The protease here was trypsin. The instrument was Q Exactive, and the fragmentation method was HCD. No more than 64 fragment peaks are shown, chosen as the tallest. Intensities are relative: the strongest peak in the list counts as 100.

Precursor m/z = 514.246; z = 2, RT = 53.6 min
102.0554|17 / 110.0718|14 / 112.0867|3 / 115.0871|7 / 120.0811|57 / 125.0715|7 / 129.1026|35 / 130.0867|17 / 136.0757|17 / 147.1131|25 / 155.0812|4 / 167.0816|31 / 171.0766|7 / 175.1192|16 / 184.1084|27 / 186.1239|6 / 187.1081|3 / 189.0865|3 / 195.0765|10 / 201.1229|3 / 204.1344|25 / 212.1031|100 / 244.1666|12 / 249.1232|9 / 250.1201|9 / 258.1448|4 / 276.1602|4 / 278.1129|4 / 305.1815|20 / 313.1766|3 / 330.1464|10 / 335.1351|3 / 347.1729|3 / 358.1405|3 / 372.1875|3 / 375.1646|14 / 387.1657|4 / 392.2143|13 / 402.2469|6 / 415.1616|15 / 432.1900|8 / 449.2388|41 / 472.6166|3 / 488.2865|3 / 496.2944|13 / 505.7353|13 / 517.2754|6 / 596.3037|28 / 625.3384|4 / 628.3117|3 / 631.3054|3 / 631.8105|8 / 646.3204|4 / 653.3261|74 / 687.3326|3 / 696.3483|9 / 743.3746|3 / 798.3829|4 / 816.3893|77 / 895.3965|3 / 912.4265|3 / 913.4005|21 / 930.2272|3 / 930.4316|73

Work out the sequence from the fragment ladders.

With m/z 514.246 and charge 2+, the precursor has a neutral mass of 1026.477 Da.

y series, C-terminal end first, starting from the mass of water plus a proton (19.018):
y1 147.1131: +128.0953 = K
y2 204.1344: +57.0213 = G
y3 305.1815: +101.0471 = T
y4 392.2143: +87.0328 = S
y5 449.2388: +57.0245 = G
y6 596.3037: +147.0649 = F
y7 653.3261: +57.0224 = G
y8 816.3893: +163.0632 = Y
y9 930.4316: +114.0423 = N
Mass difference, last y ion to MH+: 97.05 = P

b ions in order from the N-terminus, measured from a proton (1.007):
b2 212.1031: +211.0958 = possibly N + P (order not shown)
b3 375.1646: +163.0615 = Y
b4 432.1900: +57.0254 = G

It matches PNYGFGSTGK, which is 1026.477 Da by calculation.

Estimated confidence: 99%
Peaks accounted for:
* 147.1131 = y1
* 204.1344 = y2
* 305.1815 = y3
* 392.2143 = y4
* 449.2388 = y5
* 596.3037 = y6
* 653.3261 = y7
* 816.3893 = y8
* 930.4316 = y9
* 212.1031 = b2
* 375.1646 = b3
* 432.1900 = b4
* 129.1026 = y1-H2O
* 130.0867 = y1-NH3
* 186.1239 = y2-H2O
* 187.1081 = y2-NH3
* 798.3829 = y8-H2O
* 912.4265 = y9-H2O
* 913.4005 = y9-NH3
* 195.0765 = b2-NH3
* 358.1405 = b3-NH3
* 415.1616 = b4-NH3
* 184.1084 = a2
* 347.1729 = a3
* 505.7353 = precursor-NH3^2+
* 171.0766 = internal-ST-H2O
* 189.0865 = internal-ST
* 250.1201 = internal-NY-CO
* 278.1129 = internal-NY
* 335.1351 = internal-NYG
* 120.0811 = Imm-F
* 136.0757 = Imm-Y